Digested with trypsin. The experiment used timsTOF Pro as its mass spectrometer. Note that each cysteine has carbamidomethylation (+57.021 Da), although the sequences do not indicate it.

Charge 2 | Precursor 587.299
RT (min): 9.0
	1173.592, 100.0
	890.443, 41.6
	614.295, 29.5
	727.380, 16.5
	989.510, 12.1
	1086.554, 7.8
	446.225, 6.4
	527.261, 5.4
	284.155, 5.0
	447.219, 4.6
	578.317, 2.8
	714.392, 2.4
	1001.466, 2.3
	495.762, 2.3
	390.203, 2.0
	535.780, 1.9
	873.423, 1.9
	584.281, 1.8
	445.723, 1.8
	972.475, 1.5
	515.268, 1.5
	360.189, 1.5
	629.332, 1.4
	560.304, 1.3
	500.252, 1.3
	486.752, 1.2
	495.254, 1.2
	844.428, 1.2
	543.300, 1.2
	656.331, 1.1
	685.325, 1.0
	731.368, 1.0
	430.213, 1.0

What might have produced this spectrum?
{"SPVYISHSAGR": "99%"}

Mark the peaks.
1173.592,p
890.443,y8
614.295,y6
727.380,y7
989.510,y9
1086.554,y10
527.261,y5
284.155,b3
447.219,b4
390.203,y4
873.423,y8-NH3
445.723,y8(2+)
972.475,y9-NH3
360.189,internal-PVY
629.332,b6-H2O
560.304,b5
500.252,b10(2+)
486.752,y9-NH3(2+)
495.254,y9(2+)

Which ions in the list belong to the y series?
y4, y5, y6, y7, y8, y9 and y10.

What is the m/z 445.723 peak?
The signal at m/z 445.723 is annotated y8(2+): the last 8 residues (YISHSAGR), charge 2+.